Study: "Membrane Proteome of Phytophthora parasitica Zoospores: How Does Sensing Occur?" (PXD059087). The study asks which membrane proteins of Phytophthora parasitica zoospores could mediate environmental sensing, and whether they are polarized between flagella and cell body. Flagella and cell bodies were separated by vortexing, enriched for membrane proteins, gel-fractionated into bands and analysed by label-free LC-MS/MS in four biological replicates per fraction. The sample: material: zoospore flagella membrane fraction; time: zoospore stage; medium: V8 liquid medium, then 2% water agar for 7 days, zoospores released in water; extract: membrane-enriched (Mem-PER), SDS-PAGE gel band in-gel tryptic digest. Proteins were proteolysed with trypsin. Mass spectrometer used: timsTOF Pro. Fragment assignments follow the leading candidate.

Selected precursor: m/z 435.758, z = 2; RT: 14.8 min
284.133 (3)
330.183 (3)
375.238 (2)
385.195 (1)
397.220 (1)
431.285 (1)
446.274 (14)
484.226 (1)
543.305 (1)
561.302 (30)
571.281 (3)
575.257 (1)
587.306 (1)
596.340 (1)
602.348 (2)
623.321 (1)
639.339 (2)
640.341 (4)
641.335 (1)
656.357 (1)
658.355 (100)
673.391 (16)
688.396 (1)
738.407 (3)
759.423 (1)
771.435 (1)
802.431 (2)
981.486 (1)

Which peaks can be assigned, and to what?
375.24 is y3 +ISR | 446.27 is y4 +A | 561.30 is y5 +D | 658.36 is y6 +P | 771.44 is y7 +I | 640.34 is y6-H2O

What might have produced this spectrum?
VIPDAISR [0.99]

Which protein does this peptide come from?
Leishmanolysin-like peptidase (L915_07219, W2H090), residues 98 to 105 (other genes whose proteins hold it: 2).